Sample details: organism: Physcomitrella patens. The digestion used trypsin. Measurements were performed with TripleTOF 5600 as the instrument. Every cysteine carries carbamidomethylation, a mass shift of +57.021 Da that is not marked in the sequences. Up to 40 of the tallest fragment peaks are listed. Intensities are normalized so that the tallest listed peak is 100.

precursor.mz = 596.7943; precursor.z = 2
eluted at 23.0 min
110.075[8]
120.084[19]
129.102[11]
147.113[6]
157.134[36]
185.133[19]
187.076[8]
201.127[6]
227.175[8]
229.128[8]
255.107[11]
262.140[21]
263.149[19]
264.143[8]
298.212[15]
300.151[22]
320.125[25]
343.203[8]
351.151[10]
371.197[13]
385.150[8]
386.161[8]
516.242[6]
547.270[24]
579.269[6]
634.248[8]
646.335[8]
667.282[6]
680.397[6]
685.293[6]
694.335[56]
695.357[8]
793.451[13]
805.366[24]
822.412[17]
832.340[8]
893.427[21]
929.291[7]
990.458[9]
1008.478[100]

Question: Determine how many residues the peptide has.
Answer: A total of 11 residues.

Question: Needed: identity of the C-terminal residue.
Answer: Lysine [K].

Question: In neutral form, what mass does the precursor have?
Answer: 1191.574 Da. Working: subtract the proton mass 1.00728 from the m/z, then multiply by 2.

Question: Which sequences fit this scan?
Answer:
1) AIDAQFGDLDK (secure, 99%)

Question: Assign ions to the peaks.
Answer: 120.084 = imm(F), 129.102 = y1-H2O, 147.113 = y1, 157.134 = a2, 262.140 = y2, 300.151 = b3, 320.125 = FGD internal, 371.197 = b4, 547.270 = y5, 694.335 = y6, 805.366 = y7-NH3, 822.412 = y7, 893.427 = y8, 990.458 = y9-H2O, 1008.478 = y9

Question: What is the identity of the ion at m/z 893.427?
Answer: Ion: y8. m/z: 893.427. Corresponds to the last 8 residues (AQFGDLDK), charge 1+.